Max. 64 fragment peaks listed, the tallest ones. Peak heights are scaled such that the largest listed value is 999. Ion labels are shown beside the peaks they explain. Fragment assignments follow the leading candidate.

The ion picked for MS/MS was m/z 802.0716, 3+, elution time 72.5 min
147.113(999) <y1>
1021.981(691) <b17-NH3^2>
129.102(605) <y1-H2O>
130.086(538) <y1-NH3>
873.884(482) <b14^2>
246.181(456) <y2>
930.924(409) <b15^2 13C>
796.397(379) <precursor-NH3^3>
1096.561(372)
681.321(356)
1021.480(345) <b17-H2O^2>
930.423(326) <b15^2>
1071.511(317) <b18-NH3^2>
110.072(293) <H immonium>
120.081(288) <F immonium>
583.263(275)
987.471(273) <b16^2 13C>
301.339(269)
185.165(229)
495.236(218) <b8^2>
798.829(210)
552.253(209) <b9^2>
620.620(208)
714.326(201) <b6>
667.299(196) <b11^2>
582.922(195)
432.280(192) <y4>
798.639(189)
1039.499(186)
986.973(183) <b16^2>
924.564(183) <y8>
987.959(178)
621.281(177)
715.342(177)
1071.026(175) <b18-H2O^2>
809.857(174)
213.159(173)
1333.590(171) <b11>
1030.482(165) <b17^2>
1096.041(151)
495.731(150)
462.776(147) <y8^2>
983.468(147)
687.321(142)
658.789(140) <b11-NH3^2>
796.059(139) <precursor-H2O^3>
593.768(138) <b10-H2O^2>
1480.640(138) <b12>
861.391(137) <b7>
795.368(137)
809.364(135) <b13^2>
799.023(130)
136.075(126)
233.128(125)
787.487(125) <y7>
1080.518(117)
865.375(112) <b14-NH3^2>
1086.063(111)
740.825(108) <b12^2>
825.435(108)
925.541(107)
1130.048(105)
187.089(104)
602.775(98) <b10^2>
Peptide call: FTDRGHFQNTEFHELISVVK (secure)
Modifications: none | Calculated mass: 2403.1971 Da | Error: -1.7 ppm | Species: Mus musculus

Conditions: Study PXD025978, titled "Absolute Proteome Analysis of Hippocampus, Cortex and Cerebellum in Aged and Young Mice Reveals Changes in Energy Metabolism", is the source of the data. organism=Mus musculus. The proteins were cleaved with trypsin. Run on Q Exactive HF, fragmented with HCD.